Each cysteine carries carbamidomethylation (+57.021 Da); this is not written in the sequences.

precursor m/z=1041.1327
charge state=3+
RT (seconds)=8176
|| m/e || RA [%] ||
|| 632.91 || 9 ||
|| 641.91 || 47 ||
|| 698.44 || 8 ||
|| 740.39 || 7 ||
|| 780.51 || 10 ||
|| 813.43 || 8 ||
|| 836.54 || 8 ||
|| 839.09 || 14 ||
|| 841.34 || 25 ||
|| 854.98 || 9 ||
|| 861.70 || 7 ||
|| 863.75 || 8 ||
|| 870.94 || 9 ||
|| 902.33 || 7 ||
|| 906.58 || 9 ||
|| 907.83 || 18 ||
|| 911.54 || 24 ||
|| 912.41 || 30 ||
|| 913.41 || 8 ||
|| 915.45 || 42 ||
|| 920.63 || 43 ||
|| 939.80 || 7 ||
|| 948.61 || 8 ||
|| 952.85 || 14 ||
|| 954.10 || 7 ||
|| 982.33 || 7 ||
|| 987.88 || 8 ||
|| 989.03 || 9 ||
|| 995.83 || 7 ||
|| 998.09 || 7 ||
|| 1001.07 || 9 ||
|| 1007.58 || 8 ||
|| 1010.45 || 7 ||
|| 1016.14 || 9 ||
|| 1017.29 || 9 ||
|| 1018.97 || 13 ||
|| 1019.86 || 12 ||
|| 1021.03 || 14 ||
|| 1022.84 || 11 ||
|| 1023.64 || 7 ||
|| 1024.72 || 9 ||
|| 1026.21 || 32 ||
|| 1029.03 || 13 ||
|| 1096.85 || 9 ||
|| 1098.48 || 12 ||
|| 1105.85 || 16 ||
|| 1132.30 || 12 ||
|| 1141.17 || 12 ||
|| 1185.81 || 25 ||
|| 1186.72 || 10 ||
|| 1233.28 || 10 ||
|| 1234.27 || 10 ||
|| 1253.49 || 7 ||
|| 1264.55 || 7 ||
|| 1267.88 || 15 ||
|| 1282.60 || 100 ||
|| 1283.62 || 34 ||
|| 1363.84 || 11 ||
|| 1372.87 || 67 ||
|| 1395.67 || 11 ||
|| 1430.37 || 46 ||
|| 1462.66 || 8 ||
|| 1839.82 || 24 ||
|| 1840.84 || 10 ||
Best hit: VYDPLYCESVHN[Deamidated]FTLPSWATEDTM[Oxidation]TK [very likely]
Chemical formula: C139H201N31O47S2
Error: +1.0 ppm
Share of listed intensity explained: 63%
Backbone bonds with an ion: 10 of 25
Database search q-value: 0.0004
Protein: Prostatic acid phosphatase (ACP3, P15309)
Protein positions: 209-234
Organism: Homo sapiens
Annotated peaks: 632.91 [y16^3+ or y11-H2O^2+]; 641.91 [y11^2+]; 698.44 [y12^2+]; 841.34 [y7]; 854.98 [b14-H2O^2+]; 863.75 [b14^2+]; 870.94 [y15-H2O^2+]; 911.54 [b15-H2O^2+ or b7]; 912.41 [y8]; 913.41 [y8 isotope]; 915.45 [y23^3+]; 920.63 [b15^2+]; 948.61 [y16^2+]; 954.10 [y24^3+]; 989.03 [y17-H2O^2+]; 998.09 [y17^2+]; 1098.48 [y9]; 1105.85 [b18^2+ or y19^2+]; 1141.17 [b19^2+]; 1264.55 [y11-H2O]; 1267.88 [y21^2+]; 1282.60 [y11]; 1283.62 [y11 isotope]; 1372.87 [y23^2+]; 1395.67 [y12]; 1430.37 [y24^2+]; 1839.82 [b15]; 1840.84 [b15 isotope]

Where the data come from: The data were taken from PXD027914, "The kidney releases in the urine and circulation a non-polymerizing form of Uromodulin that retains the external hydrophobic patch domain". The material is from Homo sapiens. Experimental condition: method: Orbitrap Fusion Lumos, trypsin digest, CID. Protein cleavage by trypsin. Fragmented using CID. Fragments were measured at unit resolution, so match them within 0.5 m/z.